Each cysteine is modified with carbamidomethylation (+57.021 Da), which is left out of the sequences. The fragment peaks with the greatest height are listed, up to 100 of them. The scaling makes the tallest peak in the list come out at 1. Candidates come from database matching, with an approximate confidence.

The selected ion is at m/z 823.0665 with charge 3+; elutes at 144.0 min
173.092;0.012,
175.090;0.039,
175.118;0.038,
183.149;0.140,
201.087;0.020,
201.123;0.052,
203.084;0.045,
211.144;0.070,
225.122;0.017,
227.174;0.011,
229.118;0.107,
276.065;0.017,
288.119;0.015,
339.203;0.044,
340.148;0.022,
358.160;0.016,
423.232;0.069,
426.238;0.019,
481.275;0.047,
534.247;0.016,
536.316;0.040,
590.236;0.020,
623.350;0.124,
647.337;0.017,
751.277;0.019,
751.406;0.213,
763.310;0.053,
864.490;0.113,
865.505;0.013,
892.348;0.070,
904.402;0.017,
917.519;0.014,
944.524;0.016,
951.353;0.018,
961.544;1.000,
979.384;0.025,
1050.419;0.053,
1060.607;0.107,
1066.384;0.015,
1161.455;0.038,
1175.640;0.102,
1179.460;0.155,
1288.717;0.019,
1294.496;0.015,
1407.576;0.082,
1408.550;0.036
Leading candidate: IDCDKMESAELDVPIQSIFTR, 0.99
Modified residues: only the fixed ones | Precursor error: +0.2 ppm | Bond coverage: 15 of 20 | Neutral mass: 2466.178 Da | Cleavage: one end was not made by the enzyme | Residues whose order the peaks leave open: I1-D2, C3-M6, F19-T20
Peak labels: 173.092 [internal AE-CO], 175.118 [y1], 183.149 [internal PI-CO], 201.087 [internal AE], 201.123 [a2], 211.144 [internal PI], 229.118 [b2], 276.065 [internal DC], 288.119 [internal ESA], 339.203 [internal PIQ], 340.148 [internal ELD-H2O], 358.160 [internal ELD], 423.232 [y3], 481.275 [y8(2+)], 536.316 [y4], 590.236 [b10(2+)], 623.350 [y5], 751.406 [y6], 763.310 [b6], 864.490 [y7], 892.348 [b7], 944.524 [y8-NH3], 961.544 [y8], 979.384 [b8], 1050.419 [b9], 1060.607 [y9], 1161.455 [b10-H2O], 1175.640 [y10], 1179.460 [b10], 1288.717 [y11], 1407.576 [b12]

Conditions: enzyme=trypsin. Acquisition instrument: Q Exactive Plus.